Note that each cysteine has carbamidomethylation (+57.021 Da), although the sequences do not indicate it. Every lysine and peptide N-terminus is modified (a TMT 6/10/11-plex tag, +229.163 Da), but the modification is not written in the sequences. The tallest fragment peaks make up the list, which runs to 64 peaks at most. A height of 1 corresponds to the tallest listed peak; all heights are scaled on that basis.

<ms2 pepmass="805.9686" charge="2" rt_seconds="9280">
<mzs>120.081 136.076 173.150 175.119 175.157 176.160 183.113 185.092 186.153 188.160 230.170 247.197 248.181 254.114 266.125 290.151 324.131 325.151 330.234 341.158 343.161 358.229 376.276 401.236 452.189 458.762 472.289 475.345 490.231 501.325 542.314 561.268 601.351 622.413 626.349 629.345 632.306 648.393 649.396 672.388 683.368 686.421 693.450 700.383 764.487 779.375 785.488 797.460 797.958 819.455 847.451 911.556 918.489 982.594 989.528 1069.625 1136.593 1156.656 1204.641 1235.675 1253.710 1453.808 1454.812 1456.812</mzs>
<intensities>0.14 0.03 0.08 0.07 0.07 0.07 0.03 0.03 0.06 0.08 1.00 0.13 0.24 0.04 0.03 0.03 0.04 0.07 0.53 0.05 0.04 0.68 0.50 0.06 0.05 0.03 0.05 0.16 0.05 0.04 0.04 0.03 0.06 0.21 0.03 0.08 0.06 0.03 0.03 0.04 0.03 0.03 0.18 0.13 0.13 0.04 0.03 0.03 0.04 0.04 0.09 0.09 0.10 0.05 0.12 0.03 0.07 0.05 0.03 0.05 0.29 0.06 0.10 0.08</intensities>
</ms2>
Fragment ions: 376.276 is y1, 475.345 is y2, 622.413 is y3, 693.450 is y4, 764.487 is y5, 911.556 is y6, 982.594 is y7, 1069.625 is y8, 1156.656 is y9, 1253.710 is y10, 358.229 is b1, 542.314 is b3, 629.345 is b4, 700.383 is b5, 847.451 is b6, 918.489 is b7, 989.528 is b8, 1136.593 is b9, 330.234 is a1, 601.351 is a4, 672.388 is a5, 819.455 is a6, 797.460 is parent-NH3++, 185.092 is int PS, 290.151 is int AFA, 343.161 is int PSSA, 490.231 is int PSSAF, 561.268 is int PSSAFA, 120.081 is immonium F, 230.170 is cleaved tag, 797.958 is parent-NH3++ 13C
Matches:
1) QPSSAFAAFVK | very strong
Modified residues: only the fixed ones
Chemical formula: C70[13C]8H121N15[15N]2O19
Monoisotopic mass: 1609.9234 Da
Bond coverage: 10 of 10
Protein match: Complement C3 (C3, P01024)
Residues: 1061-1071
Organism: Homo sapiens
Observed mass: 1609.923 Da
Order not fixed by the main ion series: none

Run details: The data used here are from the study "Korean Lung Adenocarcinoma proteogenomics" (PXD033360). The analysed material came from Homo sapiens. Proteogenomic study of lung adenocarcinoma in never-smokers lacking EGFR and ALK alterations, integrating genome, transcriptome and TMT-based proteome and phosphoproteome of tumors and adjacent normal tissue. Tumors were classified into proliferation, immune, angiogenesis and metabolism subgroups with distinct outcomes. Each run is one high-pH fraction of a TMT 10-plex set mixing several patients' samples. The sample: material: lung tissue; clinical group: never-smoker lung adenocarcinoma without EGFR or ALK alteration; extract: tryptic peptides, high-pH reversed-phase fraction, global proteome; fraction: 21. Protease used: trypsin. Fragmentation by HCD; spectra measured on Q Exactive.